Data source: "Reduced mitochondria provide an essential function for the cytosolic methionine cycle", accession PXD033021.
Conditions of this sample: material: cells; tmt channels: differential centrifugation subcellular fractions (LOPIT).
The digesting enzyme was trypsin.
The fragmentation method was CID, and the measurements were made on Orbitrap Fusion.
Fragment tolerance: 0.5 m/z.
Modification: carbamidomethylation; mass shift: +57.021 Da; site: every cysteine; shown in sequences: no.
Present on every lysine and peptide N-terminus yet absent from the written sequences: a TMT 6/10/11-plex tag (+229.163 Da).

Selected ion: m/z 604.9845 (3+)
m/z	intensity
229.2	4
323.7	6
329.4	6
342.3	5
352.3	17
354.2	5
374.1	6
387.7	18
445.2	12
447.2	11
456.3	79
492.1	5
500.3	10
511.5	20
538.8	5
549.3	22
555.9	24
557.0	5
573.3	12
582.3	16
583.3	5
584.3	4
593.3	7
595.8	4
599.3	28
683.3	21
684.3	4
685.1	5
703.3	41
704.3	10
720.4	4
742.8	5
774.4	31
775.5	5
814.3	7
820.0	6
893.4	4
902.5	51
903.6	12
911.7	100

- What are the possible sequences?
  1. VYGPGAQPMTHAQAR [99%]

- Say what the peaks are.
  y8	911.7
y8 2+	456.3
b7	902.5
b5	703.3
b6	774.4
precursor-H2O 3+	599.3
y10 2+	555.9
b3	549.3
y6	683.3
y9-H2O 2+	511.5
b6 2+	387.7
b5 2+	352.3
y5	582.3
b7 M+1	903.6
y4	445.2
y8-H2O 2+	447.2
b8 2+	500.3
b5 M+1	704.3
y7	814.3
b1	329.4
y3	374.1
b14 2+	820.0
y14 2+	742.8
y5 M+1	583.3
y6 2+	342.3
b6 M+1	775.5
b11 2+	685.1
y2-NH3	229.2
y6 M+1	684.3
y8-H2O	893.4
b12 2+	720.4

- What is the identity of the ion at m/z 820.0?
  Identity of m/z 820.0: b14 2+ - the first 14 residues (VYGPGAQPMTHAQA), charge 2+.

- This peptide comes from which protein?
  4-alpha-glucanotransferase (PAPYR_1866, A0ABQ8UTR8), residues 284 to 298.